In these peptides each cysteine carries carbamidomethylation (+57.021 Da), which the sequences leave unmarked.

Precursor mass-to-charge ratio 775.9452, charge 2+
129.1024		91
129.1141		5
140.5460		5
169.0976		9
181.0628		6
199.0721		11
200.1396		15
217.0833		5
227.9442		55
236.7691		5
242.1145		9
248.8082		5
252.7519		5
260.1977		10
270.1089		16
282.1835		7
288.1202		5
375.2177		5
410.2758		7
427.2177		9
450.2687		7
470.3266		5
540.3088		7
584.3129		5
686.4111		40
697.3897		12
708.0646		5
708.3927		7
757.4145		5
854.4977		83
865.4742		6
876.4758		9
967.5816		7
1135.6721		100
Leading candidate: [Acetyl]-SSAKPAIPAPLTDLK (almost certain, 99%)
Chemical formula: C70H119N17O22; Precursor error: +2.8 ppm; Matched intensity: 77%; Bonds covered: 8 of 14; Measured neutral mass: 1549.876 Da; Stretches of unproven order: S1-S2, P5-A6, P8-A9, P10-T12, L14-K15
Explained peaks: {"y2+ +LK": 260.20, "y3+ +D": 375.22, "y6+ +PLT": 686.41, "y8+ +PA": 854.50, "y9+ +I": 967.58, "y11+ +PA": 1135.67, "b2+ +[Acetyl]-SS": 217.08, "b3+ +A": 288.12, "b6+ +KPA": 584.31, "b7+ +I": 697.39, "b9+ +PA": 865.47, "y1-H2O+": 129.10, "b2-H2O+": 199.07, "b3-H2O+": 270.11, "internal PA": 169.10, "internal AK": 200.14, "internal PAI": 282.18, "internal KPAI": 410.28, "internal PLTD": 427.22, "internal PAIPA": 450.27}

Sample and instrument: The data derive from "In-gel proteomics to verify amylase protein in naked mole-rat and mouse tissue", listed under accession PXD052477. The study's record names Mus musculus and Heterocephalus glaber. Sample conditions: extract: in-gel tryptic digest. The protease here was trypsin. The spectra come from Orbitrap Exploris 480, and fragmentation was by HCD.